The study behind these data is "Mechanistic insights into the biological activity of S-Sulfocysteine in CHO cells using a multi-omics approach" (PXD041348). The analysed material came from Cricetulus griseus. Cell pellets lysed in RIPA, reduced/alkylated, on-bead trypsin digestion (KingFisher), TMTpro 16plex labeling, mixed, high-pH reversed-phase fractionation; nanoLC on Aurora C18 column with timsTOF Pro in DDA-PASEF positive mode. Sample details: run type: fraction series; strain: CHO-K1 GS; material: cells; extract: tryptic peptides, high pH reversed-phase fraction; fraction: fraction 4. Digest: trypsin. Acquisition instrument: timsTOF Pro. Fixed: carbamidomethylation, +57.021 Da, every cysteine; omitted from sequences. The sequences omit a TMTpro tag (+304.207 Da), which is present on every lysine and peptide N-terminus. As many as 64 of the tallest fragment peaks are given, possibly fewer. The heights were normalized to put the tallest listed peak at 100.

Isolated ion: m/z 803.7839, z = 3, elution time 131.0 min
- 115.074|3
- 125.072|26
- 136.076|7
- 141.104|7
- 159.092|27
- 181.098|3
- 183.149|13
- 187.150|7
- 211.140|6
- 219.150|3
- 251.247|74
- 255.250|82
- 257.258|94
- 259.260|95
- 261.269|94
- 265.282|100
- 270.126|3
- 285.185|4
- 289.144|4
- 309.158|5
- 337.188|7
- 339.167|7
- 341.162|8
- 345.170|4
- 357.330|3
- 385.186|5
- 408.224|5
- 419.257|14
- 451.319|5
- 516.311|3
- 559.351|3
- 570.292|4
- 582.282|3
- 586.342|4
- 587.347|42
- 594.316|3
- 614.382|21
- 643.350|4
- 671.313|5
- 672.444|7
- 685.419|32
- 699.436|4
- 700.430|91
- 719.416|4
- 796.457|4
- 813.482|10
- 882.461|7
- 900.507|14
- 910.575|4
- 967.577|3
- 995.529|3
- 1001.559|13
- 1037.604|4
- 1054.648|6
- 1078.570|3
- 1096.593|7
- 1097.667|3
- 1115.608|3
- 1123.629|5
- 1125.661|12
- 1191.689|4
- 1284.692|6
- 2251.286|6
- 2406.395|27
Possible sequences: {"NPALPLGSAPWTSQAYK": "confident, 99%"}
PTMs: only the fixed ones
Molecular formula: C99[13C]14H175N23[15N]4O30
Error: -2.1 ppm
Share of listed intensity explained: 30%
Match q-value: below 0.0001
Annotated peaks: 136.076 is Y immonium, 159.092 is W immonium, 385.186 is int PWT, 419.257 is b1, 451.319 is y1, 516.311 is b2, 559.351 is a3, 587.347 is b3, 594.316 is y7^2+, 614.382 is y2, 671.313 is int PWTSQA, 685.419 is y3, 700.430 is b4, 796.457 is y4-NH3, 813.482 is y4, 900.507 is y5, 910.575 is b6, 967.577 is b7, 1001.559 is y6, 1037.604 is b8-NH3, 1097.667 is a9, 1125.661 is b9, 1284.692 is y8